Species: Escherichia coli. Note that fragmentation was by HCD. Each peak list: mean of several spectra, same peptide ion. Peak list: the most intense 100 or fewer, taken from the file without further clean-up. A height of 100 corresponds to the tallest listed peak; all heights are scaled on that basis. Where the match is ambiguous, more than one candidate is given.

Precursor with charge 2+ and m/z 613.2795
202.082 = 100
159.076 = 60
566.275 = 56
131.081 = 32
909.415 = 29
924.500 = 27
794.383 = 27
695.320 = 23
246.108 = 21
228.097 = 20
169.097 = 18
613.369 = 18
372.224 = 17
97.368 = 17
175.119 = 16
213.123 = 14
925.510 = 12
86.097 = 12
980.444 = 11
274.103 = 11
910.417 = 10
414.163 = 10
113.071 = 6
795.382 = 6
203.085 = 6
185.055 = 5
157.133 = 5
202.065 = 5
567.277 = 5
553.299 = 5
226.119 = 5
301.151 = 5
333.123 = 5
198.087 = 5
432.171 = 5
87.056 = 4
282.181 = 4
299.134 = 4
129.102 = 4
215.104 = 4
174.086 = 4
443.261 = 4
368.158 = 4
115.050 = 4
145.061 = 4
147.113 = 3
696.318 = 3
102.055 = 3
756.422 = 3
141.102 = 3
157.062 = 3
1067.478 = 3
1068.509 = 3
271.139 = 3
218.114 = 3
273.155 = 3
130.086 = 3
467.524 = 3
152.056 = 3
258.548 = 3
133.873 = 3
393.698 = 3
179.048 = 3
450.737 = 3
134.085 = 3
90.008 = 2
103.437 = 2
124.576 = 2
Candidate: TGSADVEPYMR
P(correct): 0.99
Theoretical neutral mass: 1224.5445 Da
From protein: Motility protein B (motB, P0AF06)
Matched peaks:
  102.06 Imm-E
  131.08 a2
  145.06 internal GS
  159.08 b2
  175.12 y1
  215.10 internal DV
  218.11 a3
  228.10 b3-H2O
  246.11 b3
  274.10 internal SAD
  299.13 b4-H2O
  414.16 b5-H2O
  432.17 b5
  566.28 y4
  567.28 y4 13C
  695.32 y5
  696.32 y5 13C
  794.38 y6
  795.38 y6 13C
  909.42 y7
  910.42 y7 13C
  980.44 y8
  1067.48 y9